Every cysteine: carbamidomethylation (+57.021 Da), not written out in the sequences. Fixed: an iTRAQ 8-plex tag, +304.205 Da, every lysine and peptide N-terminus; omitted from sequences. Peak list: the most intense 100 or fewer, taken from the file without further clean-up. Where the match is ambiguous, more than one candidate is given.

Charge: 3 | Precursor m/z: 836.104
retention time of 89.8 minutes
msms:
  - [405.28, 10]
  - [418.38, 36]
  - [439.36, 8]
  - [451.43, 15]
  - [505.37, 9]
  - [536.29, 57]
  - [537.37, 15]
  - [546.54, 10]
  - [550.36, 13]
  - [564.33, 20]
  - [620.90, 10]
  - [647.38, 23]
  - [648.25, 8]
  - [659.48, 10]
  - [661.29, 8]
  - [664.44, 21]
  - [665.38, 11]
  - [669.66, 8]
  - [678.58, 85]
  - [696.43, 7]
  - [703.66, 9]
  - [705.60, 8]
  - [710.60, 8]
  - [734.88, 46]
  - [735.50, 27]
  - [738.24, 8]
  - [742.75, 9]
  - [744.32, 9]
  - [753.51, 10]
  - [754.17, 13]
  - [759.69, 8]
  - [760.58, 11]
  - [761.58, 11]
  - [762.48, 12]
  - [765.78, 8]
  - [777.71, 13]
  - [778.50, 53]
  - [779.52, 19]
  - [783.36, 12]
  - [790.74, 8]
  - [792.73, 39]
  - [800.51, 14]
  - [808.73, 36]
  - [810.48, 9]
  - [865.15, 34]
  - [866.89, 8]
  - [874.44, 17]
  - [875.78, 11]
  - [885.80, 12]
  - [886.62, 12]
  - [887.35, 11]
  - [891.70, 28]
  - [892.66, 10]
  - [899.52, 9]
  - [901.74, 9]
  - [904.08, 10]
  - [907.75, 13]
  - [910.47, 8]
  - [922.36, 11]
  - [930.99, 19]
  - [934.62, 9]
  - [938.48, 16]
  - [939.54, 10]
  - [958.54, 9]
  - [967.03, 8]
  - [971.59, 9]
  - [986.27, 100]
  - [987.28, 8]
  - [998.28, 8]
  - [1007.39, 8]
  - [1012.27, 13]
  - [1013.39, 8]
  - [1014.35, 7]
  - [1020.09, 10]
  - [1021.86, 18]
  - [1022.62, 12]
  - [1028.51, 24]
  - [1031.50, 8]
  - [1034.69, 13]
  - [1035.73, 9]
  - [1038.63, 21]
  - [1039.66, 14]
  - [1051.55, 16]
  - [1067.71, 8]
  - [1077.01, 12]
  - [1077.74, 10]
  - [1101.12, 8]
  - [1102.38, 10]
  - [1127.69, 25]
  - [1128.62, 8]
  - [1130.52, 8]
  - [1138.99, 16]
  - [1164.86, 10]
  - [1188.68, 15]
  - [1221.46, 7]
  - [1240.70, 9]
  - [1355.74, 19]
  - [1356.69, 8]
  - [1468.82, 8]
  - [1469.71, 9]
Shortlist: {"ISSCM[+15.9949]EVLDLFLNQPHAVL": 0.99}
Mods: oxidation on M5
Theoretical neutral mass: 2505.2914 Da
Explained intensity: 49%
Observed mass: 2505.290 Da
Cleavage: one end was not made by the enzyme
Explained peaks: 418.38 [b1] | 439.36 [y4] | 505.37 [b2] | 536.29 [y5] | 537.37 [y5 13C] | 647.38 [y6-17] | 648.25 [y6-17 13C] | 664.44 [y6] | 665.38 [y6 13C] | 678.58 [b9^2] | 734.88 [b10^2] | 778.50 [y7] | 779.52 [y7 13C] | 808.73 [b11^2] | 865.15 [b12^2] | 891.70 [y8] | 892.66 [y8 13C] | 899.52 [b5] | 986.27 [b14^2] | 1028.51 [b6] | 1034.69 [b15^2] | 1038.63 [y9] | 1039.66 [y9 13C] | 1127.69 [b7] | 1128.62 [b7 13C] | 1240.70 [b8] | 1355.74 [b9] | 1356.69 [b9 13C] | 1468.82 [b10] | 1469.71 [b10 13C]

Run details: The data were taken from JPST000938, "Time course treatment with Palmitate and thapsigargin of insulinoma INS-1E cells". The specimen is from Rattus rattus. The sample: material: INS-1E insulinoma cells; strain: INS-1E. The protein sample was treated with trypsin for digestion. Instrument: LTQ Orbitrap Velos, CID. The fragment scans are low resolution (about ±0.5 m/z).